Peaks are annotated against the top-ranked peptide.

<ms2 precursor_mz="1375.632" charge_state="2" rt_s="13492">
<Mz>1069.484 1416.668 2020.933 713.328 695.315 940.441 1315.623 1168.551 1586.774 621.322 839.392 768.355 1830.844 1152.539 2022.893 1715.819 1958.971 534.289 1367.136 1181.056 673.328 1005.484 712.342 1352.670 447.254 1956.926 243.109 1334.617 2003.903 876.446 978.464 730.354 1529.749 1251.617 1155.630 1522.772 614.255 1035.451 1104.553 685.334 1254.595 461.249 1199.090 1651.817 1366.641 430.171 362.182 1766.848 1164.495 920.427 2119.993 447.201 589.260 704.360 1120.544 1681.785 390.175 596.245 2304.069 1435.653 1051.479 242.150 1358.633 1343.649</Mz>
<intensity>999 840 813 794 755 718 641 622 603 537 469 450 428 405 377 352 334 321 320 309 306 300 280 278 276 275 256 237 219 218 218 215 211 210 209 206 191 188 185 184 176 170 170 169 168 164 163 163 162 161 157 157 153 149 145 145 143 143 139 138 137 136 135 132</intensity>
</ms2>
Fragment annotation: 447.254 y5, 534.289 y6, 621.322 y7, 768.355 y8, 839.392 y9, 940.441 y10, 1069.484 y11, 1168.551 y12, 1315.623 y13, 1416.668 y14, 1529.749 y15, 1586.774 y16, 1715.819 y17, 1830.844 y18, 2020.933 y19, 2119.993 y20, 2304.069 y22, 1152.539 y22^2+, 1181.056 y23^2+, 1254.595 y24^2+, 243.109 b3, 390.175 b4, 447.201 b5, 730.354 b8, 920.427 b9, 1035.451 b10, 1164.495 b11, 1435.653 b14, 1681.785 b16, 704.360 y8-64, 876.446 y10-64, 1005.484 y11-64, 1051.479 y11-18, 1104.553 y12-64, 1251.617 y13-64, 1352.670 y14-64, 1522.772 y16-64, 1651.817 y17-64, 1766.848 y18-64, 1956.926 y19-64, 2003.903 y19-17, 1120.544 y22-64^2+, 430.171 b5-17, 614.255 b7-17, 712.342 b8-18, 713.328 b8-17, 362.182 a4, 1366.641 parent-18^2+, 1367.136 parent-17^2+, 589.260 internal PSVW(+3.99)D
Candidate: AGNFGPSVW(+3.99)DEGLTFVETAM(+15.99)SSGGSVK
Probability correct: 90%
PTMs: oxidation to kynurenine on W9 and oxidation on M20
Molecular formula: C119H180N30O43S
Share of listed intensity explained: 82%
Order taken from the database: A1-N3, P6-S7, G23-K27

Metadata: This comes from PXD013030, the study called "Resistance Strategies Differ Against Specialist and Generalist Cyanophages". Conditions of this sample: organism: Synechococcus; treatment: cyanophage infection. Digestion enzyme: trypsin. The fragmentation method was HCD, and the measurements were made on Q Exactive.